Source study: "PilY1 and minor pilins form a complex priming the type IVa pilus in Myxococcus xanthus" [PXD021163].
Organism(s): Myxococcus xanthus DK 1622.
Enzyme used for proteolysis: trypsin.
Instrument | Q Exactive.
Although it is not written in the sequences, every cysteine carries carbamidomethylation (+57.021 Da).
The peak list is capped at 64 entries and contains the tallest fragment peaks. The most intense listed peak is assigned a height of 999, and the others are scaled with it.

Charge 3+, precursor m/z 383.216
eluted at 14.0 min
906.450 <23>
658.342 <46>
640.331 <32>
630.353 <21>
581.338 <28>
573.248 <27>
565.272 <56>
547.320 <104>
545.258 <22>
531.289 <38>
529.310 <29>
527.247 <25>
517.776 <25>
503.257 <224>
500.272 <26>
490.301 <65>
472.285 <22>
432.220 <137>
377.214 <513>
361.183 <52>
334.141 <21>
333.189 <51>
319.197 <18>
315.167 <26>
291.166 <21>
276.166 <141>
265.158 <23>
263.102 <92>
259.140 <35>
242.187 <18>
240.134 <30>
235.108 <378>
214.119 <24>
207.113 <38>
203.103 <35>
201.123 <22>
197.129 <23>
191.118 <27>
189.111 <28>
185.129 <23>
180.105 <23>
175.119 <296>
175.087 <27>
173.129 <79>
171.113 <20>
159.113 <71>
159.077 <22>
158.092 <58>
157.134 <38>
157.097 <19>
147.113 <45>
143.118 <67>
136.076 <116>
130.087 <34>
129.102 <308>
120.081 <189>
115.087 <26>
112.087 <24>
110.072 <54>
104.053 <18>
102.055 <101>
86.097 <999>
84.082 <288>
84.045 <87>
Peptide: IKEETGLTTR (0.99)
Modifications: none
Theoretical neutral mass: 1146.6245 Da
Explained intensity: 57%
Bond coverage: 8 of 9
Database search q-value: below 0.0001
Annotated peaks:
- immonium E-18, 84.045
- immonium K-17, 84.082
- immonium L/I, 86.097
- immonium E, 102.055
- immonium R-17, 112.087
- int GL-28, 143.118
- y1-17, 158.092
- int TG, 159.077
- int GL, 171.113
- y1, 175.119
- y3-18^2, 180.105
- y3^2, 189.111
- int TT, 203.103
- b2, 242.187
- y2-17, 259.140
- y5-18^2, 265.158
- y2, 276.166
- y3, 377.214
- y4-18, 472.285
- y4, 490.301
- b4, 500.272
- y9^2, 517.776
- y5-18, 529.310
- y5, 547.320
- y6-18, 630.353
- b6-18, 640.331
- b6, 658.342
- y8, 906.450